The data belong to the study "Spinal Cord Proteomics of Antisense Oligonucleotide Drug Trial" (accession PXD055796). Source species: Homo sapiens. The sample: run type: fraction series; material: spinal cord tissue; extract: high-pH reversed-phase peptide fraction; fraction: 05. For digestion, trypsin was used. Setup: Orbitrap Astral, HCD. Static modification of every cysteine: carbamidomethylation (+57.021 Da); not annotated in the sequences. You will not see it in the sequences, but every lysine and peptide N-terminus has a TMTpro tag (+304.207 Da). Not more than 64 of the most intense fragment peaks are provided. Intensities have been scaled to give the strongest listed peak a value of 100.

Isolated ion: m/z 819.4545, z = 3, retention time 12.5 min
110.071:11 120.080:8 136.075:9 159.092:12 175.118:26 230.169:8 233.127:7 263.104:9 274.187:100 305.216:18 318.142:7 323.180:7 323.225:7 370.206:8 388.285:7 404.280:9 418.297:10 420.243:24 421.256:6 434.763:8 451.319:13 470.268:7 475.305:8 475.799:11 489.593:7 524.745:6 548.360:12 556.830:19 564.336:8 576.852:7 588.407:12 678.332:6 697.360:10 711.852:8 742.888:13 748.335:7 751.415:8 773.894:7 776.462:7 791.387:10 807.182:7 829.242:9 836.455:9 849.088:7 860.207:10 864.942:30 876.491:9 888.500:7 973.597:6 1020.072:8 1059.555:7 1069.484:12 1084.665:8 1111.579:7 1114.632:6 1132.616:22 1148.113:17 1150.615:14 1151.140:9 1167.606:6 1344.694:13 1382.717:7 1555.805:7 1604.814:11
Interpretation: DKPYPDCPFLLLDVR (99%)
PTMs: only the fixed ones
Formula: C101[13C]14H180N22[15N]4O30S
Calculated mass: 2455.3430 Da
Precursor mass error: -0.6 ppm
Matched intensity: 41%
Bonds covered: 9 of 14
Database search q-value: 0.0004
Protein: Centrosomal protein of 41 kDa (CEP41, Q9BYV8)
Residues: 165-179
Species: Homo sapiens
Ions assigned:
* 120.080 = imm F
* 136.075 = imm Y
* 175.118 = y1
* 274.187 = y2
* 305.216 = tag ion
* 420.243 = b1
* 475.305 = b3 2+
* 556.830 = b4 2+
* 742.888 = b7 2+
* 864.942 = b9 2+
* 1132.616 = y9
* 1344.694 = y11
* 1604.814 = y13